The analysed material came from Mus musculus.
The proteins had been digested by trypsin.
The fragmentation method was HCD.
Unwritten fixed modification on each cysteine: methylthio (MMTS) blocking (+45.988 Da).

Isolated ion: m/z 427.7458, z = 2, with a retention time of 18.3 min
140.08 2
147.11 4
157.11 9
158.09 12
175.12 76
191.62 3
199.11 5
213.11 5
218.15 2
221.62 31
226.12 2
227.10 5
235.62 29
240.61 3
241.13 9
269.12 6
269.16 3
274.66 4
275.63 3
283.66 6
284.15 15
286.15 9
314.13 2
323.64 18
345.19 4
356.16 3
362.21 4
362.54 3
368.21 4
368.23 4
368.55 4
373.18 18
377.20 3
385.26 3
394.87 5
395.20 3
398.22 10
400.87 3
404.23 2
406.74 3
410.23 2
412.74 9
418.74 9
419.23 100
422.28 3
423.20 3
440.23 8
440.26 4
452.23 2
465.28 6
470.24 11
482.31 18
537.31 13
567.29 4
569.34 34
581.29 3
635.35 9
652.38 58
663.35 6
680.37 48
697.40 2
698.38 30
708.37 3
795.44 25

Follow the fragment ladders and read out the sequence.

From precursor m/z 427.7458 and charge 2+, the neutral mass comes to 853.477 Da.

y series read C-terminus first; origin at water plus a proton (19.018):
y1 175.12: +156.10 = R
y3 385.26: +210.14 = tentatively L/I + P, order unknown
y4 482.31: +97.05 = P
y5 569.34: +87.03 = S
y6 698.38: +129.04 = E
Mass difference, last y ion to MH+: 156.10 = R

From a start of one proton (1.007), the b ions read from the N-terminal end:
b2 286.15: +285.14 = tentatively E + R, or V + W, order unknown
b3 373.18: +87.03 = S
b4 470.24: +97.06 = P
b5 567.29: +97.05 = P
b6 680.37: +113.08 = L/I
Step from the final b ion to the whole peptide (MH+ - H2O): 156.10 = R

The matched peptide is RESPPIR, calculated mass 853.477 Da. Telling L from I takes more than these masses.

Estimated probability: 0.99
Fragment annotation: 175.12 (y1 +R) | 385.26 (y3 +PI) | 482.31 (y4 +P) | 569.34 (y5 +S) | 698.38 (y6 +E) | 286.15 (b2 +RE) | 373.18 (b3 +S) | 470.24 (b4 +P) | 235.62 (b4^2+) | 567.29 (b5 +P) | 284.15 (b5^2+) | 680.37 (b6 +I) | 157.11 (y1-H2O) | 158.09 (y1-NH3) | 368.23 (y3-NH3) | 465.28 (y4-NH3) | 269.12 (b2-NH3) | 356.16 (b3-NH3) | 452.23 (b4-H2O) | 275.63 (b5-NH3^2+) | 663.35 (b6-NH3) | 345.19 (a3) | 652.38 (a6) | 418.74 (parent-H2O^2+) | 419.23 (parent-NH3^2+) | 314.13 (int ESP)